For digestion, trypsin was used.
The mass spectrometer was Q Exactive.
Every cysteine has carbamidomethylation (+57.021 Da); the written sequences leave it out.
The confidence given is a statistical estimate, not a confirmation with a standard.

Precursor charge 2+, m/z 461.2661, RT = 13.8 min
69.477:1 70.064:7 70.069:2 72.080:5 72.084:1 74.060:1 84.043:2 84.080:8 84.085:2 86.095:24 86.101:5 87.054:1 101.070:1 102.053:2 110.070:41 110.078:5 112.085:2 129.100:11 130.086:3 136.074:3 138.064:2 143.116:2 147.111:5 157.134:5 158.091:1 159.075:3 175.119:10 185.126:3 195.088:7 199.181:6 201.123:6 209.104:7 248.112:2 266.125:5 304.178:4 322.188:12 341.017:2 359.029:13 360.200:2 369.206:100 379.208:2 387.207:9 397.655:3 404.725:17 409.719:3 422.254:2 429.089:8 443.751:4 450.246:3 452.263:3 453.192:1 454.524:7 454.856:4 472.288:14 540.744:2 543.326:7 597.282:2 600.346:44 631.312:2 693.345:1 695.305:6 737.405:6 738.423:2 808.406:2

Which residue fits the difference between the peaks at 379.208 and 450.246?
A difference of 71.038 is observed; it matches alanine (A), residue mass 71.037.

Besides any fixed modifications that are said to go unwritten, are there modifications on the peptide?
None to report.

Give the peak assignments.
[(70.064, "imm. P"), (72.080, "imm. V"), (74.060, "imm. T"), (86.095, "imm. L/I"), (110.070, "imm. H"), (112.085, "imm. R-NH3"), (157.134, "a2"), (158.091, "y1-NH3"), (175.119, "y1"), (185.126, "b2"), (195.088, "int. HG"), (201.123, "int. VT"), (209.104, "int. AH"), (266.125, "int. AHG"), (304.178, "b3-H2O"), (322.188, "b3"), (360.200, "y7-H2O^2+"), (369.206, "y7^2+"), (379.208, "b4"), (404.725, "y8^2+"), (422.254, "a5"), (450.246, "b5"), (452.263, "p-H2O^2+"), (472.288, "y4"), (543.326, "y5"), (600.346, "y6"), (737.405, "y7")]

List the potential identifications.
LAHGAPVTR (prob. 99%)